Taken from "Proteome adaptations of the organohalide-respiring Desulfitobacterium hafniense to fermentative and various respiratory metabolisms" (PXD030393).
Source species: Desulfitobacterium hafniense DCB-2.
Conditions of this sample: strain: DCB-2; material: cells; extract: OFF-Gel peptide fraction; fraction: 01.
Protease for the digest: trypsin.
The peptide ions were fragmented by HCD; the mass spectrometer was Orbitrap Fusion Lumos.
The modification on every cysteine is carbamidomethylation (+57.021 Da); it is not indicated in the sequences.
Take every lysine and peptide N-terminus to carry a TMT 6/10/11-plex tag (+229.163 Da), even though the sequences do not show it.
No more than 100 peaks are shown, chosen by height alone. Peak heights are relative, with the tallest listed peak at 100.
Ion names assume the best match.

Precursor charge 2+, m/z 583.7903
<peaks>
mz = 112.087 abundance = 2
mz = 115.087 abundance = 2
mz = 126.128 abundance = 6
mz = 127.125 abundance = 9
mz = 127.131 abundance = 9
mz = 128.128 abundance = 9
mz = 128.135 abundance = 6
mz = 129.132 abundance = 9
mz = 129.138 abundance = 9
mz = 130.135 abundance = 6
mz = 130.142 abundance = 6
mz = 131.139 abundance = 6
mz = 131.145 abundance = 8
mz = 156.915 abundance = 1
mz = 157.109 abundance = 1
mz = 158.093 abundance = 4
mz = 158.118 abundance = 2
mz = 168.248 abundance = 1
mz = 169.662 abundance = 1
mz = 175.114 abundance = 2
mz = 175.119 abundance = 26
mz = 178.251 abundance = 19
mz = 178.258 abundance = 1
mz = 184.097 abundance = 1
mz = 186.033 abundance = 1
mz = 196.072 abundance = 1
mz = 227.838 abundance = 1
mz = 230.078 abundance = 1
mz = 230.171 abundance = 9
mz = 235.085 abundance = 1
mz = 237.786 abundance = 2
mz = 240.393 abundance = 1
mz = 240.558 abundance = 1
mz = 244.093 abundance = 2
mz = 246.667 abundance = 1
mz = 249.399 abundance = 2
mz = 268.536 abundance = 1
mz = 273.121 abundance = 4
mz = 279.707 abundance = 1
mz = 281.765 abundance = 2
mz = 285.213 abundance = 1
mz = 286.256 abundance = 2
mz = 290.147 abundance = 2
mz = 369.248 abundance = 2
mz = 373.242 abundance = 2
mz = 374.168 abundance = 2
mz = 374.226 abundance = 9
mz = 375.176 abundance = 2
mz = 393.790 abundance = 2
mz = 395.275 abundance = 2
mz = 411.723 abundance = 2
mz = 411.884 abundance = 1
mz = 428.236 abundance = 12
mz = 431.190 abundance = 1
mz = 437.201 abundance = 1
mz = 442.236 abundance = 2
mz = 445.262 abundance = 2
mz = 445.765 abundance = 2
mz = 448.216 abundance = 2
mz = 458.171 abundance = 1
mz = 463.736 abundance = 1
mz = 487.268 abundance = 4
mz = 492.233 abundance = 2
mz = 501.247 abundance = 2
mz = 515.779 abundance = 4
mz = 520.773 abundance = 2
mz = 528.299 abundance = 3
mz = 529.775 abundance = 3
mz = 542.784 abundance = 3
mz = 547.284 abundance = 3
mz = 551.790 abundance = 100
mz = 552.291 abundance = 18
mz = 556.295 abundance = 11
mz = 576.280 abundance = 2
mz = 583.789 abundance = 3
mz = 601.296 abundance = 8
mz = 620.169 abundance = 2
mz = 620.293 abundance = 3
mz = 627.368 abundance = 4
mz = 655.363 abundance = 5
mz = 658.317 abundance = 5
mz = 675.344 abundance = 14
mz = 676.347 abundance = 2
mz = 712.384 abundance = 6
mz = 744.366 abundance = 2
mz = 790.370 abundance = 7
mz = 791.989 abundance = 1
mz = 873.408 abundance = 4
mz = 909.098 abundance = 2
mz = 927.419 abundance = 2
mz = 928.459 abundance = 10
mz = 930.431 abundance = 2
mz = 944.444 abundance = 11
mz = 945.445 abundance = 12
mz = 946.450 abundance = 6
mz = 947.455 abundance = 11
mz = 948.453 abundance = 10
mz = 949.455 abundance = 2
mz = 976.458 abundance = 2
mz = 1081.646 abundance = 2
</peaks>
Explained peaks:
175.119: y1
290.147: y2
448.216: y4
547.284: y5
675.344: y6
790.370: y7
492.233: b2
620.293: b3
157.109: y1-H2O
158.093: y1-NH3
273.121: y2-NH3
374.168: y3-NH3
431.190: y4-NH3
658.317: y6-NH3
428.236: b2-CH4SO
556.295: b3-CH4SO
655.363: b4-CH4SO
712.384: b5-CH4SO
928.459: b7-CH4SO
551.790: precursor-CH4SO++
583.789: precursor++
112.087: immonium R-NH3
230.171: tag ion
126.128: reporter ion
127.125: reporter ion
127.131: reporter ion
128.128: reporter ion
128.135: reporter ion
129.132: reporter ion
129.138: reporter ion
130.135: reporter ion
130.142: reporter ion
131.139: reporter ion
131.145: reporter ion
552.291: precursor-CH4SO++ isotope
676.347: y6 isotope
Proposed sequence: M(ox)DQVGTDR
Est. probability: 99%
Also possible: none
Modified residues: oxidation on M1
Chemical formula: C43[13C]4H80N13[15N]O18S
Calculated monoisotopic mass: 1165.5600 Da
Mass error: +5.2 ppm
Matched intensity: 64%
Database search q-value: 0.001
Protein match: Small GTP-binding protein (Dhaf_2220, B8FSP2)
Protein's organism: Desulfitobacterium hafniense
Observed mass: 1165.566 Da